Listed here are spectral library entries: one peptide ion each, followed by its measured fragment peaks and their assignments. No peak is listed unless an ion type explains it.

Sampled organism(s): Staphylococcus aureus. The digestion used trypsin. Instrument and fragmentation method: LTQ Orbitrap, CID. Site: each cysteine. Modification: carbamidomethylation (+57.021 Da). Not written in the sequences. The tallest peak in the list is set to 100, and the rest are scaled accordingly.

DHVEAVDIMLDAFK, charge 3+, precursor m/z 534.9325
294.1815 = 7 [y2] / 326.1586 = 7 [b6++] / 362.6889 = 23 [y6++] / 383.6719 = 11 [b7++] / 419.2303 = 32 [y7++] / 440.2138 = 76 [b8++] / 476.7434 = 23 [y8++] / 480.2454 = 39 [y4] / 496.7285 = 5 [b9-H2O++] / 505.7340 = 68 [b9++] /
552.2408 = 11 [b5] / 562.2764 = 29 [b10++] / 593.3290 = 100 [y5] / 619.7888 = 5 [b11++] / 620.2921 = 6 [b11++ 13C] / 651.3090 = 24 [b6] / 655.3077 = 13 [b12++] / 724.3694 = 97 [y6] / 728.8412 = 19 [b13++] / 766.3361 = 70 [b7] /
837.4568 = 10 [y7] / 879.4197 = 58 [b8] / 952.4816 = 13 [y8] / 1010.4578 = 8 [b9]
P(correct): 0.99

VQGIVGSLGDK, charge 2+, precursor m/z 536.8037
211.1076 = 5 [b2-NH3] / 228.1342 = 19 [b2] / 285.1560 = 6 [b3] / 319.1626 = 2 [y3] / 370.2453 = 8 [a4] / 381.2130 = 2 [b4-NH3] / 398.2401 = 14 [b4] / 469.3143 = 2 [a5] / 478.2635 = 2 [y10-H2O++] / 487.2697 = 11 [y10++] /
497.3083 = 8 [b5] / 527.8011 = 5 [parent-H2O++] / 528.2913 = 14 [parent-NH3++] / 576.2990 = 22 [y6] / 675.3673 = 47 [y7] / 788.4515 = 6 [y8] / 845.4729 = 100 [y9]
P(correct): 0.99

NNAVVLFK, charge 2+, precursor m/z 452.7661
211.0821 = 5 [b2-H2O] / 212.0664 = 16 [b2-NH3] / 229.0930 = 41 [b2] / 294.1810 = 14 [y2] / 300.1302 = 37 [b3] / 382.1721 = 12 [b4-NH3] / 395.7454 = 6 [y7++] / 399.1985 = 16 [b4] / 407.2651 = 15 [y3] / 443.7599 = 15 [parent-H2O++] /
444.2531 = 98 [parent-NH3++] / 481.2400 = 7 [b5-NH3] / 498.2664 = 6 [b5] / 506.3339 = 40 [y4] / 594.3243 = 6 [b6-NH3] / 605.4020 = 60 [y5] / 611.3501 = 4 [b6] / 676.4390 = 100 [y6] / 741.3933 = 8 [b7-NH3] / 758.4155 = 5 [b7]
P(correct): 0.99